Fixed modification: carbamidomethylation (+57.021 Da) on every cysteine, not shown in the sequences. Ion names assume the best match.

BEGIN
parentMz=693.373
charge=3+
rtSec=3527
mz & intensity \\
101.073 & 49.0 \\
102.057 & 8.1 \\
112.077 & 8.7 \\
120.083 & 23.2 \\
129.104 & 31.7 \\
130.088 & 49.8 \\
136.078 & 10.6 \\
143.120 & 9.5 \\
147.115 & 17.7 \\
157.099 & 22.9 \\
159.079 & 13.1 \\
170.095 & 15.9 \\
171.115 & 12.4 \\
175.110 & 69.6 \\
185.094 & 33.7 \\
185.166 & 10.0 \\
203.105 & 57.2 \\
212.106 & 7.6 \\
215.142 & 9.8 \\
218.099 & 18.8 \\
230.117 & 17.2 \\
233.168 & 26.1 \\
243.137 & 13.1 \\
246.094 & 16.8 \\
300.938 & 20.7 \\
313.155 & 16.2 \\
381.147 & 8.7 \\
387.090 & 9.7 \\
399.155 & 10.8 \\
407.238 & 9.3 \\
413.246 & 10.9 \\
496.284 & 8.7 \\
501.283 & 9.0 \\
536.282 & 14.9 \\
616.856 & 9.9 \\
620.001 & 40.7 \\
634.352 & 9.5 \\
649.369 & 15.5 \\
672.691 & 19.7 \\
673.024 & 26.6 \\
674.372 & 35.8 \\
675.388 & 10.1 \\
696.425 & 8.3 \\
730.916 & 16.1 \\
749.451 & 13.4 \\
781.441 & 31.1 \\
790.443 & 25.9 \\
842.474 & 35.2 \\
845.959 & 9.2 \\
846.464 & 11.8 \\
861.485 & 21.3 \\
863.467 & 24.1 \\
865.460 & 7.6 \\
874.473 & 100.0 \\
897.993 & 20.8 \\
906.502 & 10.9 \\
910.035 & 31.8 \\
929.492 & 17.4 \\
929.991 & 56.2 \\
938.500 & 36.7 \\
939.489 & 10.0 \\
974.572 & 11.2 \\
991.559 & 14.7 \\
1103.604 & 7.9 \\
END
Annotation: 147.115 -> y1+ +K | 407.238 -> y3+ +M[Oxidation]I | 536.282 -> y4+ +E | 649.369 -> y5+ +I | 863.467 -> y7+ +DV | 991.559 -> y8+ +K | 496.284 -> y8++ | 616.856 -> y10++ +QL | 674.372 -> y11++ +D | 730.916 -> y12++ +I | 781.441 -> y13++ +T | 845.959 -> y14++ +E | 874.473 -> y15++ +G | 938.500 -> y16++ +Q | 203.105 -> b2+ +TT | 129.104 -> y1-H2O+ | 130.088 -> y1-NH3+ | 842.474 -> y15-CH4SO++ | 865.460 -> y15-H2O++ | 906.502 -> y16-CH4SO++ | 929.492 -> y16-H2O++ | 929.991 -> y16-NH3++ | 185.094 -> b2-H2O+ | 313.155 -> b3-H2O+ | 175.110 -> a2+ | 212.106 -> int. TQ-H2O | 215.142 -> int. TI | 230.117 -> int. TQ | 243.137 -> int. IE | 101.073 -> immonium Q | 102.057 -> immonium E | 846.464 -> y14++ isotope
Call: TTQGETIDQLKDVIEM[Oxidation]IK
Match confidence: near certain
Modified residues: oxidation on M16; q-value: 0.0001; Protein: Thymidylate synthase (thyA, A0AAW9JVE3); Protein's organism: Carnobacterium maltaromaticum; Neutral mass: 2077.097 Da

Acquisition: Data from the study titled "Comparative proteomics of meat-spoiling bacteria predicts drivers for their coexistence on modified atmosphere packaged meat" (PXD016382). The sample: material: bacterial cells; medium: meat simulation medium; time: exponential growth phase. Digested with trypsin. MS instrument: Q Exactive HF-X | fragmentation: HCD.